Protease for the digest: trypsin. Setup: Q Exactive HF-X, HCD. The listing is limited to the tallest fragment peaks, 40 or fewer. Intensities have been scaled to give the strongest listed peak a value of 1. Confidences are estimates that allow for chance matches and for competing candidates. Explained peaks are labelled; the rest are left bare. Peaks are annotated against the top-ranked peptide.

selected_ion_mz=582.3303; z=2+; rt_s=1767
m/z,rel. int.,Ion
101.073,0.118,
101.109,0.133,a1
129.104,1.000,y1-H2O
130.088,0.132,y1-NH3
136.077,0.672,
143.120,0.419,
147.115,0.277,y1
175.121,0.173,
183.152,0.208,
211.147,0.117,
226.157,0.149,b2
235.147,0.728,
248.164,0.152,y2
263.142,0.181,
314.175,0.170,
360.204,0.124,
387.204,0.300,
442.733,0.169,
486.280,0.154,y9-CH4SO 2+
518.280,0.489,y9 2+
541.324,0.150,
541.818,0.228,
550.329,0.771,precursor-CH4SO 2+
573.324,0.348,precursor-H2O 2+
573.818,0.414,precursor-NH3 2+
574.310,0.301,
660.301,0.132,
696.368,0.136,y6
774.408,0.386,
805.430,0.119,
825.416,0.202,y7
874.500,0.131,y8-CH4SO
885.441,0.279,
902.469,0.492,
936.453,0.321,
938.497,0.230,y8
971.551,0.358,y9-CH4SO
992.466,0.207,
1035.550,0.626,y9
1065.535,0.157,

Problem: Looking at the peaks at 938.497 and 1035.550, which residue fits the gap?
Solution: The observed gap, 97.053, agrees with the residue mass of proline (P), 97.053.

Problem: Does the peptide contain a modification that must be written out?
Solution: Yes: oxidation on M6.

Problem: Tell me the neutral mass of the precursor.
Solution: Result 1162.646 Da; calc: (m/z − 1.00728) × 2.

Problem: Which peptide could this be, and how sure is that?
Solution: KPLETM(+15.99)LSTK [very high, 99%]

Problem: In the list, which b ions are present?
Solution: b2.

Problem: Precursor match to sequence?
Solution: Calculated m/z: 582.3207; error: +16.6 ppm.

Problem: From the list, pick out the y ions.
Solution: y1, y2, y6, y7, y8 and y9.

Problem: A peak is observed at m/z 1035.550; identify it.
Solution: Assignment for m/z 1035.550: y9, i.e. the last 9 residues (PLETMLSTK), charge 1+.